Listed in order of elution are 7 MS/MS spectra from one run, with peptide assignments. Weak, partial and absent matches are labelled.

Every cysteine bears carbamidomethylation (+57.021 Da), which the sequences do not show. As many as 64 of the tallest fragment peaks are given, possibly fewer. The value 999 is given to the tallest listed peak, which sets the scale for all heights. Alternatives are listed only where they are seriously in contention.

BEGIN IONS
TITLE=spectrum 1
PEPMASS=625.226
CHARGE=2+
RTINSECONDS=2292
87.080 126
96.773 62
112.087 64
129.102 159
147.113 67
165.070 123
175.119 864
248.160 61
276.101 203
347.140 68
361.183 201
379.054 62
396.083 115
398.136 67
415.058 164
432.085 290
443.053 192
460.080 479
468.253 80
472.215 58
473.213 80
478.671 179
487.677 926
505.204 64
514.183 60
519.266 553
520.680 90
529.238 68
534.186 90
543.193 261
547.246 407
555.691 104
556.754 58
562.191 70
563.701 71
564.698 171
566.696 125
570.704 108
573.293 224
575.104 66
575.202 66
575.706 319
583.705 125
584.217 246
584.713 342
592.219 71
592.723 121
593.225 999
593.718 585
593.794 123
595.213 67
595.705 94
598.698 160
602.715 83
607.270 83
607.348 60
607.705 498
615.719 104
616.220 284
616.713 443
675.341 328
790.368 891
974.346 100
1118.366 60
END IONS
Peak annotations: none
ID: none found
Neutral mass: 1248.437 Da

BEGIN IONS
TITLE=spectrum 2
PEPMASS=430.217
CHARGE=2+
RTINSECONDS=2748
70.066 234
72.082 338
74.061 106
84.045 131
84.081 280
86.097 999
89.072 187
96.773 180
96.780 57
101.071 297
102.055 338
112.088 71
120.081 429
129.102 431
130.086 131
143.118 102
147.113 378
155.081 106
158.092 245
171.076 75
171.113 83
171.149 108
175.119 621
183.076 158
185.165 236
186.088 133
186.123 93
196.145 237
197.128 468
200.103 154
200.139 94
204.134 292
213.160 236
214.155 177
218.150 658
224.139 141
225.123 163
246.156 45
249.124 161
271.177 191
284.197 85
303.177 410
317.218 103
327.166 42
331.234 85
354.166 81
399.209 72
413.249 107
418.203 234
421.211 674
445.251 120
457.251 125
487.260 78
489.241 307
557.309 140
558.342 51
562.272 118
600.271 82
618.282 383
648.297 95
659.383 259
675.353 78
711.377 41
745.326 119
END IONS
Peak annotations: y1 +R (175.12); y2 +A (246.16); y3 +G (303.18); y4 +D (418.20); y5 +A (489.24); y6 +E (618.28); y1-NH3 (158.09); y6-H2O (600.27); b2-H2O (224.14); b2-NH3 (225.12); b3-NH3 (354.17); a1 (101.07); a2 (214.16); precursor-H2O 2+ (421.21); imm. E-H2O (84.05); imm. L/I (86.10); imm. E (102.06); imm. R-NH3 (112.09)
ID: QLEADGAR (high, 98%)
Matched intensity: 40%; Neutral mass: 858.419 Da

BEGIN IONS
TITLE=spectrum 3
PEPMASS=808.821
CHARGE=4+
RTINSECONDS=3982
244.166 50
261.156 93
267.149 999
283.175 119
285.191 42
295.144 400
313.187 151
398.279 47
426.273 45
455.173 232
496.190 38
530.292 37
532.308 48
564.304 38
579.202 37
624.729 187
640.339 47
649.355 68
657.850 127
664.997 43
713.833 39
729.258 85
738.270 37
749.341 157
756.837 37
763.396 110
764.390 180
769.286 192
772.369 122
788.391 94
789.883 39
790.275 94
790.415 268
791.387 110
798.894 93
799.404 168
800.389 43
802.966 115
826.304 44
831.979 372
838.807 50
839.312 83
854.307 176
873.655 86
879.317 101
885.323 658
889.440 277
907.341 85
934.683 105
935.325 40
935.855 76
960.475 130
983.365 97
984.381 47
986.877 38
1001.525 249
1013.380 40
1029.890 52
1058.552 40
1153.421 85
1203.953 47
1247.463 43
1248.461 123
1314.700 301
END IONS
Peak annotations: none
ID: unassigned
Neutral mass: 3231.255 Da

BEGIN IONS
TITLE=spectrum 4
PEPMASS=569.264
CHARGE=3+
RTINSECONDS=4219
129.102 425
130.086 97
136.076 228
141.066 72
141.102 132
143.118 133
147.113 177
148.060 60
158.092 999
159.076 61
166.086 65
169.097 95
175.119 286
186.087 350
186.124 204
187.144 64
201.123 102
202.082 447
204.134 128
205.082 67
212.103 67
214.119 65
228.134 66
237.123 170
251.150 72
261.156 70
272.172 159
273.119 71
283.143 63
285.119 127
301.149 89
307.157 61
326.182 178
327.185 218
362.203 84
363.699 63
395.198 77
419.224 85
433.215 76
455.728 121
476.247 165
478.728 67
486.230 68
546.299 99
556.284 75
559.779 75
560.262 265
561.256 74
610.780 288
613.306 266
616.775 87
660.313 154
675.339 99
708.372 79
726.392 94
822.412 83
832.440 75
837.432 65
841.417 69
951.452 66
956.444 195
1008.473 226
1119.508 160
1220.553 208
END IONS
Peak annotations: none
ID: no reliable match
Neutral mass: 1704.770 Da

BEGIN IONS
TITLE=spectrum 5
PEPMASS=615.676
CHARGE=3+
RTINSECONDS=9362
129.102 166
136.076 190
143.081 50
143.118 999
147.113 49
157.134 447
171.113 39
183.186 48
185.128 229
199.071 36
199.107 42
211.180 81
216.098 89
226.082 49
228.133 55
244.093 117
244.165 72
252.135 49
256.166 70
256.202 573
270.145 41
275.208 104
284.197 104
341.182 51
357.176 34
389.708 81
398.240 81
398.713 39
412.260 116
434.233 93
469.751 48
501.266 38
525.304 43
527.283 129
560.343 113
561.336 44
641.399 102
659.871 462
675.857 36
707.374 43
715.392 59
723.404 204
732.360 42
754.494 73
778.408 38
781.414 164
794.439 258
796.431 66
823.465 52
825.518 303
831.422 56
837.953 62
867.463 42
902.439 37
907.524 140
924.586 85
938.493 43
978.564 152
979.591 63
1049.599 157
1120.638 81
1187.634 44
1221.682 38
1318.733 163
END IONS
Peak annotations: none
ID: unassigned
Neutral mass: 1844.006 Da

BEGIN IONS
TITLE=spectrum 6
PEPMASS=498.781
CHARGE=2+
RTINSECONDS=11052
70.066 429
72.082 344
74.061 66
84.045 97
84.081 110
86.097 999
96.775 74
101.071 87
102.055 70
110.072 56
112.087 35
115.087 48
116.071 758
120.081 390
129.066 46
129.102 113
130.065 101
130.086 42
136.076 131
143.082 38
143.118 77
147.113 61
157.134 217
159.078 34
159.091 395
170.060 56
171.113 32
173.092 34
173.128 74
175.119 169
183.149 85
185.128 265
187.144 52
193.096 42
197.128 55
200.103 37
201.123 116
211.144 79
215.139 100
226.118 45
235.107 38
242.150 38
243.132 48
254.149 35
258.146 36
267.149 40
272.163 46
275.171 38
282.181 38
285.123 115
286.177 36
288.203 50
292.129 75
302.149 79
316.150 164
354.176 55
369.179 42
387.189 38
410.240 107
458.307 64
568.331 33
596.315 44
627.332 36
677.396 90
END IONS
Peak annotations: none
ID: not identified
Neutral mass: 995.547 Da

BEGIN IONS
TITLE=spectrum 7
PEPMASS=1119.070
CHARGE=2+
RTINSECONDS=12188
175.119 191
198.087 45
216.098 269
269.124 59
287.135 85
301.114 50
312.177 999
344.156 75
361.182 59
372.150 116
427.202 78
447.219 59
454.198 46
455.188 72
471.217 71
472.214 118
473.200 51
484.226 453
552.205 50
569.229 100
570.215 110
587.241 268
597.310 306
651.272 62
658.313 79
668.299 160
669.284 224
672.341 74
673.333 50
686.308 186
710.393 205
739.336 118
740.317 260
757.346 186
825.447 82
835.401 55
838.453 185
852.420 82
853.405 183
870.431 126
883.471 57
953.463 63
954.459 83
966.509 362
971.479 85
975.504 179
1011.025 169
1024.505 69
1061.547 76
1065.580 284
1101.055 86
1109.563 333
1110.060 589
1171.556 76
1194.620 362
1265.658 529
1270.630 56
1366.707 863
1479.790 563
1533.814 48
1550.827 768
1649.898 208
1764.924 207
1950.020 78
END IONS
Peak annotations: none
ID: no confident match
Neutral mass: 2236.125 Da

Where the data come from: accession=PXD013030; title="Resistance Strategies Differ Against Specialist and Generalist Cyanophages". The sample: organism: Synechococcus; treatment: cyanophage infection. Proteolysis was carried out with trypsin. The spectra come from Q Exactive, and fragmentation was by HCD.